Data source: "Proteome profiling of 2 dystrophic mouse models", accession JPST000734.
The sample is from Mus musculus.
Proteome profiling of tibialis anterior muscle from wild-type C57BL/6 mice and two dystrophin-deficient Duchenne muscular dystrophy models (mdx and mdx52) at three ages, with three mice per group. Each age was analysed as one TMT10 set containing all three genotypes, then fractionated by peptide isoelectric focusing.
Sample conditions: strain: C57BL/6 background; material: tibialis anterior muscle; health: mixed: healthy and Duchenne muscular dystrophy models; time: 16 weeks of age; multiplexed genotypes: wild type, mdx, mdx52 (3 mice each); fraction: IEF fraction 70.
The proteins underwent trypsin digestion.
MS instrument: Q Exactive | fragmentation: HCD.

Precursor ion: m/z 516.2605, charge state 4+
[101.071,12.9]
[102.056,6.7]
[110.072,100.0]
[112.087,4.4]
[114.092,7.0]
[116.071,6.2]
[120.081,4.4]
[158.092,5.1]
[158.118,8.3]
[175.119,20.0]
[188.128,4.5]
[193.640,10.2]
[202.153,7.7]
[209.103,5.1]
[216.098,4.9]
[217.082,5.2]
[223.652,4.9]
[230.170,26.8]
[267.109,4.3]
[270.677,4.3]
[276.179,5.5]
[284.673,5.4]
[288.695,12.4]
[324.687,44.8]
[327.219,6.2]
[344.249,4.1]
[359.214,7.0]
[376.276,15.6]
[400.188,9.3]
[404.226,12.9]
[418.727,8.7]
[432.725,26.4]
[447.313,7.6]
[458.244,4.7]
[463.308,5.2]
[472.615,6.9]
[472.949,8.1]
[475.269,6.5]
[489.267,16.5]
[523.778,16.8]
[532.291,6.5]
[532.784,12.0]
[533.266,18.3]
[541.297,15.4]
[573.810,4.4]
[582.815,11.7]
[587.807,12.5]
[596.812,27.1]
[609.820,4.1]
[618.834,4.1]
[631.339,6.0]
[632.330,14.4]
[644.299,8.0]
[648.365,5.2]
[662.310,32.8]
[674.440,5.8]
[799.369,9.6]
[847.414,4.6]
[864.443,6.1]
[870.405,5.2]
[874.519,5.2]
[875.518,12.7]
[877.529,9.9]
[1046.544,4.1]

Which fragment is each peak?
101.071 (imm. Q), 102.056 (imm. E), 110.072 (imm. H), 112.087 (imm. R-NH3), 120.081 (imm. F), 158.092 (y1-NH3), 175.119 (y1), 193.640 (b1²⁺), 209.103 (int(AH)), 216.098 (int(SQ)), 217.082 (int(SE)), 230.170 (cleaved tag), 267.109 (int(HE)), 324.687 (b3²⁺), 400.188 (y6²⁺), 404.226 (y3), 432.725 (b5²⁺), 489.267 (b6²⁺), 523.778 (b7-H2O²⁺), 532.784 (b7²⁺), 533.266 (y4), 587.807 (b8-H2O²⁺), 596.812 (b8²⁺), 631.339 (b3-NH3), 632.330 (b9²⁺), 644.299 (y5-H2O), 648.365 (b3), 662.310 (y5), 799.369 (y6), 847.414 (b5-NH3), 864.443 (b5), 870.405 (y7), 1046.544 (b7-H2O)

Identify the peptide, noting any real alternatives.
[TMT6plex]-RFDSELSQAHEETQR
ID confidence: confident

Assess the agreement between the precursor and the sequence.
The theoretical m/z is 516.2592, which gives an error of +2.4 ppm.